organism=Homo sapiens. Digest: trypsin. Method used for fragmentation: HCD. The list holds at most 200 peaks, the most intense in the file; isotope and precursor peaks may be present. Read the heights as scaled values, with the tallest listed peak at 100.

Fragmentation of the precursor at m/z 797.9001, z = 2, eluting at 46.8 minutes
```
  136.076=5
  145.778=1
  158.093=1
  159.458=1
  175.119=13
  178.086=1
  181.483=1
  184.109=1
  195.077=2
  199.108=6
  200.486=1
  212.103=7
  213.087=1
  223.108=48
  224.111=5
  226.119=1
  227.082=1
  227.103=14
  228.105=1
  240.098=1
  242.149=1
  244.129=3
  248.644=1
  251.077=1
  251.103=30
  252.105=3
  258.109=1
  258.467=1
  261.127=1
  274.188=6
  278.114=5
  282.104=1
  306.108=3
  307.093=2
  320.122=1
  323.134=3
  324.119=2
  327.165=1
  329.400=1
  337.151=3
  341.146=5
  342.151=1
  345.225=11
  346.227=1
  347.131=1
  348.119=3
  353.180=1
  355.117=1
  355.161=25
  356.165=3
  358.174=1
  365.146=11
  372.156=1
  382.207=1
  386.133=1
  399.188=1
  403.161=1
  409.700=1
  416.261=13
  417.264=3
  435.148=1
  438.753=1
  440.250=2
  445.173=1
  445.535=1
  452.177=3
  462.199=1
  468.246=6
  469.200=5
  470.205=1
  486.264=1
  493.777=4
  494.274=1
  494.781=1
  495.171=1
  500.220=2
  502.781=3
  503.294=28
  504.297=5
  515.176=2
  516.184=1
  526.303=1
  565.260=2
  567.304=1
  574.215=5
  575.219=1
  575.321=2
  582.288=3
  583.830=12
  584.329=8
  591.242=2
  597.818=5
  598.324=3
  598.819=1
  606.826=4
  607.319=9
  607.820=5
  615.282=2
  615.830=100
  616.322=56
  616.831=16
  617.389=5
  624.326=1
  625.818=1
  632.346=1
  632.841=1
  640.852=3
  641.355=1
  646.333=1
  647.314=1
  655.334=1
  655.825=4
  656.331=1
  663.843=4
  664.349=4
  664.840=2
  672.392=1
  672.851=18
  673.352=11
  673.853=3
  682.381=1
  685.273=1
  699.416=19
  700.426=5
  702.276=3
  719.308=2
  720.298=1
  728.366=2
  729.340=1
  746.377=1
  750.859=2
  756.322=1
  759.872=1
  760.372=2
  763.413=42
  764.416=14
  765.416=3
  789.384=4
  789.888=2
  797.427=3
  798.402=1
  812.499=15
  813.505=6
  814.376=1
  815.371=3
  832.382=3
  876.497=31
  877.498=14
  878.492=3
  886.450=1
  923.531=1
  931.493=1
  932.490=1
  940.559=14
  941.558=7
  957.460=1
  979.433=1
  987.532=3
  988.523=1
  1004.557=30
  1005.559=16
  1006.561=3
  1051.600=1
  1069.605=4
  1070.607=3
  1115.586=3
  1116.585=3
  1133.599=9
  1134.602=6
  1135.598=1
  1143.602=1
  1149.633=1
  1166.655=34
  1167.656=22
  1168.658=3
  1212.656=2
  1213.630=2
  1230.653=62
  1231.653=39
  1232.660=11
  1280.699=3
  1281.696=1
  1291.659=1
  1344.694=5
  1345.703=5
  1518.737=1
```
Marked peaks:
175.119,y1
274.188,y2
345.225,y3
416.261,y4
503.294,y5
763.413,y7
382.207,y7^2
876.497,y8
438.753,y8^2
1004.557,y9
502.781,y9^2
1133.599,y10
567.304,y10^2
1230.653,y11
615.830,y11^2
1344.694,y12
672.851,y12^2
251.103,b2
365.146,b3
462.199,b4
591.242,b5
832.382,b7
158.093,y1-NH3
486.264,y5-NH3
699.416,y7-CH4SO
812.499,y8-CH4SO
940.559,y9-CH4SO
987.532,y9-NH3
493.777,y9-H2O^2
1069.605,y10-CH4SO
1115.586,y10-H2O
1166.655,y11-CH4SO
1213.630,y11-NH3
583.830,y11-CH4SO^2
606.826,y11-H2O^2
607.319,y11-NH3^2
1280.699,y12-CH4SO
640.852,y12-CH4SO^2
663.843,y12-H2O^2
347.131,b3-H2O
348.119,b3-NH3
445.173,b4-NH3
574.215,b5-NH3
702.276,b6-NH3
814.376,b7-H2O
223.108,a2
337.151,a3
789.384,precursor-NH3^2
184.109,int(NP-CO)
199.108,int(PE-CO)
212.103,int(NP)
227.103,int(PE)
240.098,int(EQ-H2O)
242.149,int(QI)
258.109,int(EQ)
261.127,int(IM[Oxidation])
278.114,int(YN)
323.134,int(NPE-H2O)
341.146,int(NPE)
355.161,int(PEQ)
468.246,int(PEQI)
615.282,int(PEQIM[Oxidation])
728.366,int(PEQIM[Oxidation]L)
136.076,imm(Y)
224.111,a2 M+1
228.105,int(PE) M+1
252.105,b2 M+1
342.151,int(NPE) M+1
346.227,y3 M+1
356.165,int(PEQ) M+1
417.264,y4 M+1
504.297,y5 M+1
575.219,b5-NH3 M+1
584.329,y11-CH4SO^2 M+1
607.820,y11-NH3^2 M+1
641.355,y12-CH4SO^2 M+1
664.349,y12-H2O^2 M+1
673.352,y12^2 M+1
673.853,y12^2 M+2
764.416,y7 M+1
765.416,y7 M+2
789.888,precursor-NH3^2 M+1
813.505,y8-CH4SO M+1
877.498,y8 M+1
941.558,y9-CH4SO M+1
1005.559,y9 M+1
1006.561,y9 M+2
1070.607,y10-CH4SO M+1
1116.585,y10-H2O M+1
1134.602,y10 M+1
1135.598,y10 M+2
1167.656,y11-CH4SO M+1
1168.658,y11-CH4SO M+2
1231.653,y11 M+1
1232.660,y11 M+2
1281.696,y12-CH4SO M+1
1345.703,y12 M+1
Interpretation: SYNPEQIM[Oxidation]LSAAVR (0.99)
PTMs: oxidation on M8
Chemical formula: C68H111N19O23S
Precursor error: +2.2 ppm
Backbone bonds with an ion: 11 of 13
Protein: Glycerophosphodiester phosphodiesterase domain-containing protein 5 (GDPD5, Q8WTR4)
Position in protein: 527-540
Species: Homo sapiens
Measured neutral mass: 1593.786 Da
Residues the ladder does not order: S1-Y2, M8-L9